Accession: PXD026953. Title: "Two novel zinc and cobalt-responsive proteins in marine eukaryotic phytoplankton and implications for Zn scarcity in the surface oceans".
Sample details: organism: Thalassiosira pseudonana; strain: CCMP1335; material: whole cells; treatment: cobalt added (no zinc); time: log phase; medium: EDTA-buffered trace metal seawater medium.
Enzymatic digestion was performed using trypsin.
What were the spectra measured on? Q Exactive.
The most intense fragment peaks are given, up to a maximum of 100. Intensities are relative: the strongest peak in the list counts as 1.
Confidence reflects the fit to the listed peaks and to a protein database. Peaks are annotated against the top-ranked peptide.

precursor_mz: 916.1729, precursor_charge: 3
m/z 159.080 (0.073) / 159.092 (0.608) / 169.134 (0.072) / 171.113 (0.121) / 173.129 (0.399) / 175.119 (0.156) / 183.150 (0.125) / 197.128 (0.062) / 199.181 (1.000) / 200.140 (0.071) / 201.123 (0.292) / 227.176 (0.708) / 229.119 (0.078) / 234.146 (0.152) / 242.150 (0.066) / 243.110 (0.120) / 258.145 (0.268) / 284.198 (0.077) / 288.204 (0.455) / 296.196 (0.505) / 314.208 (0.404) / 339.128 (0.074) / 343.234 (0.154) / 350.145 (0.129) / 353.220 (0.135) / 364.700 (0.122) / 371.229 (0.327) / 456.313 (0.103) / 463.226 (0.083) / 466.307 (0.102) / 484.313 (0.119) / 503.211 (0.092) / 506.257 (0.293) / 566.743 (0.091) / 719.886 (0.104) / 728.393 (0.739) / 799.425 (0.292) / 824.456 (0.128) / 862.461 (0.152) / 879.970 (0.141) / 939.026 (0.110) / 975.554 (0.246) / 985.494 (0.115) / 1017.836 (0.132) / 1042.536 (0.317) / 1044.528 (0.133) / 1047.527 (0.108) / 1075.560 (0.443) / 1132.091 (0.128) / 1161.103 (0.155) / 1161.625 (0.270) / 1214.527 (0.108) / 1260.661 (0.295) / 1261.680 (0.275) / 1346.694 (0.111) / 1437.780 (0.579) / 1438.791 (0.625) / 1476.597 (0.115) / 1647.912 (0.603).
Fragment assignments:
234.146  y2 +SK
506.257  y5 +NSA
862.461  y9
975.554  y10 +L
1437.780  y14
1647.912  y16 +PI
824.456  y16²⁺
1075.560  y21²⁺
1132.091  y22²⁺ +I
1260.661  y25²⁺ +SLG
227.176  b2 +II
314.208  b3 +S
484.313  b5 +LG
879.970  y17-NH3²⁺
296.196  b3-H2O
466.307  b5-H2O
199.181  a2
171.113  internal LG
173.129  internal IS-CO
201.123  internal IS
258.145  internal SLG
284.198  internal LGI
350.145  internal PDH
371.229  internal ISLG
1438.791  y14 13C
Peptide call: IISLGIGDTTQPIPDHILSGLVNSASK
Certainty: strong
PTMs: none; Chemical formula: C121H204N32O40; Theoretical neutral mass: 2745.4913 Da; Precursor mass error: +2.0 ppm